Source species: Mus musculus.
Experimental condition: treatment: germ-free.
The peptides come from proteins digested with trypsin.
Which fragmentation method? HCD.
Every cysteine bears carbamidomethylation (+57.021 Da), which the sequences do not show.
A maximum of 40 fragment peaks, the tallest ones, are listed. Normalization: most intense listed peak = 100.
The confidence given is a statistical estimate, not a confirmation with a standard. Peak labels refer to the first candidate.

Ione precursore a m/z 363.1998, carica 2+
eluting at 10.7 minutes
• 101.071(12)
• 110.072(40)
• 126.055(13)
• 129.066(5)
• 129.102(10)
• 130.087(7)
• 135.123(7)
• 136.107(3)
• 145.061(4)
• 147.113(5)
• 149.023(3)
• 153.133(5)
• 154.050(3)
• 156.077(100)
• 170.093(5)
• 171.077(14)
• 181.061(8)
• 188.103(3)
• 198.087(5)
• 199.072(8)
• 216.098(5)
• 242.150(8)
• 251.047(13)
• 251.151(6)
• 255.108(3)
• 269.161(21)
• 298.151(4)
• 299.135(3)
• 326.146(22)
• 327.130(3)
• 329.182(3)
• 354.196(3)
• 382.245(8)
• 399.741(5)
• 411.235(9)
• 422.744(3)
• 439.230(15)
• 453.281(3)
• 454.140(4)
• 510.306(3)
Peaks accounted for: 156.077: y1 +H | 269.161: y2 +I | 382.245: y3 +I | 453.281: y4 +A | 510.306: y5 +G | 216.098: b2 +QS | 251.151: y2-H2O | 198.087: b2-H2O | 199.072: b2-NH3 | 255.108: b3-H2O | 326.146: b4-H2O | 327.130: b4-NH3 | 439.230: b5-H2O | 101.071: a1 | 188.103: a2 | 354.196: precursor-H2O²⁺ | 129.066: int(GA) | 145.061: int(SG) | 242.150: int(GAI) | 329.182: int(SGAI) | 110.072: Imm-H
Proposed peptide: QSGAIIH (very high, 99%)
Modifications: none; Molecular formula: C31H52N10O10; Precursor error: -2.4 ppm; Intensity explained: 70%; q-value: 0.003; Precursor neutral mass: 724.385 Da; Termini: one end was not made by the enzyme; Order taken from the database: Q1-S2